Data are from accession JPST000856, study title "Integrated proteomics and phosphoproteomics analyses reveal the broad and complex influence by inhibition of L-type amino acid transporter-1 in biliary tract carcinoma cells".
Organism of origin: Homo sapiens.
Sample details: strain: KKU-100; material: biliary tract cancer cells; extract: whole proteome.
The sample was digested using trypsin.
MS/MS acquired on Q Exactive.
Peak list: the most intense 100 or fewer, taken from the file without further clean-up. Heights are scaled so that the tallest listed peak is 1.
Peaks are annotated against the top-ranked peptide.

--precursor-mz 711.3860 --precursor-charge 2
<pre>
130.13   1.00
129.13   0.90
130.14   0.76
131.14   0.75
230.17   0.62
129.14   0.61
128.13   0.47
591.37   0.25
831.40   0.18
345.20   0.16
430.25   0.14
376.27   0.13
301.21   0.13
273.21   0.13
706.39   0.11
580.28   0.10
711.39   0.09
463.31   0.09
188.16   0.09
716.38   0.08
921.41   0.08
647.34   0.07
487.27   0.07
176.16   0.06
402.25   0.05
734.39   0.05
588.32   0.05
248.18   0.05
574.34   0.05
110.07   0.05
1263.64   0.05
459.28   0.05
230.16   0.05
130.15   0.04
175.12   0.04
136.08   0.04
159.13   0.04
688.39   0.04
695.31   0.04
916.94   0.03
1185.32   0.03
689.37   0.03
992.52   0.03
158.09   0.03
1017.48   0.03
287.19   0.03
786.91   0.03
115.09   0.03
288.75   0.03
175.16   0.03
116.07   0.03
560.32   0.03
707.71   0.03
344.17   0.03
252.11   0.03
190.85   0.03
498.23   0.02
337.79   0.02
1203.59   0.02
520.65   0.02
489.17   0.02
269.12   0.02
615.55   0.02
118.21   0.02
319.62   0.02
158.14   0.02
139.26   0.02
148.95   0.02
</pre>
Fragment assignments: reporter ion = 130.13; reporter ion = 129.13; reporter ion = 130.14; reporter ion = 131.14; tag ion = 230.17; reporter ion = 129.14; reporter ion = 128.13; y3 = 591.37; b6 = 831.40; b2 = 430.25; y1 = 376.27; b1 = 301.21; a1 = 273.21; y4 = 706.39; parent^2+ = 711.39; y2 = 463.31; b5 = 716.38; b3 = 487.27; a2 = 402.25; b4 = 588.32; y3-17 = 574.34; a3 = 459.28; reporter ion = 130.15; y4-18 = 688.39; y4-17 = 689.37; y7 = 992.52; a4 = 560.32
Candidate sequences:
1. (+229.16)-AEGTQN(+0.98)QSK(+229.16) | high
Mods: a TMT 6/10/11-plex tag on the N-terminus, deamidation on N6 and a TMT 6/10/11-plex tag on K9; Formula: C53[13C]8H102N14[15N]2O22; Monoisotopic mass: 1420.7564 Da; Precursor error: +0.8 ppm; Matched intensity: 81%; Cleavages seen: 8 of 8; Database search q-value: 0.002; Source protein: Ribosome-binding protein 1 (RRBP1, Q9P2E9); Taxon: Homo sapiens; Precursor neutral mass: 1420.757 Da; Order taken from the database: none